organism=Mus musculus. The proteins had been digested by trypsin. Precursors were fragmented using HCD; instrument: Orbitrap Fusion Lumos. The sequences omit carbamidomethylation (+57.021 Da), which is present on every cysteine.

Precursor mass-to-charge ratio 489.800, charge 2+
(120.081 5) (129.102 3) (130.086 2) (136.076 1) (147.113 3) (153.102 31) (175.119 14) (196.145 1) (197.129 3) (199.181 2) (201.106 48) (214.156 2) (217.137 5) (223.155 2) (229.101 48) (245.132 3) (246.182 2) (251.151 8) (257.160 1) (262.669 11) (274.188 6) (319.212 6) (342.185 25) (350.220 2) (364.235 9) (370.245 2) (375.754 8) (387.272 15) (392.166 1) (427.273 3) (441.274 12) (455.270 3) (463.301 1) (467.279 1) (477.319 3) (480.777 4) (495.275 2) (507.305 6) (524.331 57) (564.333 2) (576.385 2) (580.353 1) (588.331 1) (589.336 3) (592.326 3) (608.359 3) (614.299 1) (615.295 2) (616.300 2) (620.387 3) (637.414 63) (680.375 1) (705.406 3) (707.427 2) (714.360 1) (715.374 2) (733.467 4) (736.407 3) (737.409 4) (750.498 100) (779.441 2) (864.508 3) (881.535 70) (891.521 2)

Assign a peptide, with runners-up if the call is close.
PMLLHLVR
Confidence: 99%

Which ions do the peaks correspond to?
175.119 (y1+), 201.106 (a2+), 217.137 (internal ML-CO), 223.155 (internal LH-CO), 229.101 (b2+), 245.132 (internal ML), 251.151 (internal LH), 257.160 (y2-NH3+), 262.669 (y4++), 274.188 (y2+), 319.212 (y5++), 342.185 (b3+), 350.220 (internal HLV), 364.235 (internal LLH), 370.245 (y3-NH3+), 375.754 (y6++), 387.272 (y3+), 427.273 (a4+), 441.274 (y7++), 455.270 (b4+), 463.301 (internal LHLV), 477.319 (internal LLHL), 495.275 (internal MLLH), 507.305 (y4-NH3+), 524.331 (y4+), 564.333 (a5+), 592.326 (b5+), 620.387 (y5-NH3+), 637.414 (y5+), 705.406 (b6+), 733.467 (y6-NH3+), 750.498 (y6+), 864.508 (y7-NH3+), 881.535 (y7+)

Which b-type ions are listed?
b2, b3, b4, b5 and b6.